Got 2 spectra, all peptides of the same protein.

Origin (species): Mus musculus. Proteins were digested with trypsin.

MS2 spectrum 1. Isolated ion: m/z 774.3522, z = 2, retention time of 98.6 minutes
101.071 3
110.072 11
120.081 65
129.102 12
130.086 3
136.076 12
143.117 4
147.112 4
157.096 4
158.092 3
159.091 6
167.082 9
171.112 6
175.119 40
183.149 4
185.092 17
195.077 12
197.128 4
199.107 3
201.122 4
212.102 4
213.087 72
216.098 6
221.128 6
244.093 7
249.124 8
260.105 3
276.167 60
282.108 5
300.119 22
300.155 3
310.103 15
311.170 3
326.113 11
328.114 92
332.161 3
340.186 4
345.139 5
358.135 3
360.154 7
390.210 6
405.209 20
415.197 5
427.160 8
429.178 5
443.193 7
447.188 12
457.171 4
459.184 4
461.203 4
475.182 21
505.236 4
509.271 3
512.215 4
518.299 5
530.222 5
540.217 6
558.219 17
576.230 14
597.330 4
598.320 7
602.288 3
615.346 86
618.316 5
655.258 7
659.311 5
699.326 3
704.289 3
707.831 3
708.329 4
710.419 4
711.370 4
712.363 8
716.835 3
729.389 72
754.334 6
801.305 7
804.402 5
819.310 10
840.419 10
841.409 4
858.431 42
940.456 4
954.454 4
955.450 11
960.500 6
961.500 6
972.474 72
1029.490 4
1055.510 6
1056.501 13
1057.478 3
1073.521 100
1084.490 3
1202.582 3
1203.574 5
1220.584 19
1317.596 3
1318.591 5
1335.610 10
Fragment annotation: 175.119 -> y1 +R, 276.167 -> y2 +T, 405.209 -> y3 +E, 518.299 -> y4 +L, 615.346 -> y5 +P, 729.389 -> y6 +N, 858.431 -> y7 +E, 972.474 -> y8 +N, 1073.521 -> y9 +T, 1220.584 -> y10 +F, 1335.610 -> y11 +D, 716.835 -> y12²⁺ +P, 213.087 -> b2 +(fo)-SP, 328.114 -> b3 +D, 475.182 -> b4 +F, 576.230 -> b5 +T, 819.310 -> b7 +NE, 158.092 -> y1-NH3, 597.330 -> y5-H2O, 598.320 -> y5-NH3, 712.363 -> y6-NH3, 840.419 -> y7-H2O, 841.409 -> y7-NH3, 954.454 -> y8-H2O, 955.450 -> y8-NH3, 1055.510 -> y9-H2O, 1056.501 -> y9-NH3, 1202.582 -> y10-H2O, 1203.574 -> y10-NH3, 602.288 -> y10-NH3²⁺, 1317.596 -> y11-H2O, 1318.591 -> y11-NH3, 659.311 -> y11-H2O²⁺, 707.831 -> y12-H2O²⁺, 708.329 -> y12-NH3²⁺, 195.077 -> b2-H2O, 310.103 -> b3-H2O, 457.171 -> b4-H2O, 558.219 -> b5-H2O, 801.305 -> b7-H2O, 185.092 -> a2, 300.119 -> a3, 447.188 -> a4, 212.102 -> NP internal, 216.098 -> TN internal, 221.128 -> FT-CO internal, 244.093 -> NE internal, 249.124 -> FT internal, 340.186 -> PLE internal, 345.139 -> TNE internal, 358.135 -> NEN internal, 360.154 -> PDF internal, 459.184 -> TNEN internal, 461.203 -> PDFT internal, 704.289 -> PDFTNE internal, 120.081 -> immonium F
Proposed sequence: (fo)-SPDFTNENPLETR (0.90)

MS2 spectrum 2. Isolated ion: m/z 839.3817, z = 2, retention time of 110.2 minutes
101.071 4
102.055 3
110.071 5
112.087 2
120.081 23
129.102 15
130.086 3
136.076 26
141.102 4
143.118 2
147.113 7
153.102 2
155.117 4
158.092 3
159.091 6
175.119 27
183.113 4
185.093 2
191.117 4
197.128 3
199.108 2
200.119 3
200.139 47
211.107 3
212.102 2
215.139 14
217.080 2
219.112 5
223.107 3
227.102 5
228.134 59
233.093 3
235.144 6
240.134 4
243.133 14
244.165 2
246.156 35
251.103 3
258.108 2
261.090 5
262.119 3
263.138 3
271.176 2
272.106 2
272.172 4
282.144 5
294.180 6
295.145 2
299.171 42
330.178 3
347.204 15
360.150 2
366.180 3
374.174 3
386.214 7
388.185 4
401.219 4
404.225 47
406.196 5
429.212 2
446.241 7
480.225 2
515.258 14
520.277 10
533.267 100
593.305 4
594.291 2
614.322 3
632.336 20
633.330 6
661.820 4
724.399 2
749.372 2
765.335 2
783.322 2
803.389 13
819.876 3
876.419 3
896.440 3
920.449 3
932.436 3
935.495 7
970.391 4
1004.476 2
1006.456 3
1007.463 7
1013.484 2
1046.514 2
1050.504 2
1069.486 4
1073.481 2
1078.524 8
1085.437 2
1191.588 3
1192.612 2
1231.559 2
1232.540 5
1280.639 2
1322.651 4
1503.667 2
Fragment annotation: 175.119 -> y1 +R, 246.156 -> y2 +A, 347.204 -> y3 +T, 404.225 -> y4 +G, 533.267 -> y5 +E, 632.336 -> y6 +V, 783.322 -> y7 +C(triox), 228.134 -> b2 +NI, 299.171 -> b3 +A, 446.241 -> b4 +F, 593.305 -> b5 +F, 158.092 -> y1-NH3, 330.178 -> y3-NH3, 386.214 -> y4-H2O, 515.258 -> y5-H2O, 614.322 -> y6-H2O, 211.107 -> b2-NH3, 282.144 -> b3-NH3, 429.212 -> b4-NH3, 200.139 -> a2, 271.176 -> a3, 191.117 -> AF-CO internal, 219.112 -> AF internal, 295.145 -> FF internal, 366.180 -> AFF internal, 102.055 -> immonium E, 112.087 -> immonium R-NH3, 120.081 -> immonium F
Proposed sequence: NIAFFSTNC(triox)VEGTAR (0.90)

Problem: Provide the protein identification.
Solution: Sodium/potassium-transporting ATPase subunit alpha-1 (Atp1a1, Q8VDN2).

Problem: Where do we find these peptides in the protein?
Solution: SPDFTNENPLETR (228-240), NIAFFSTNCVEGTAR (241-255).

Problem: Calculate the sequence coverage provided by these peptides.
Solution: Sequence coverage: 28/1023 residues, 3%.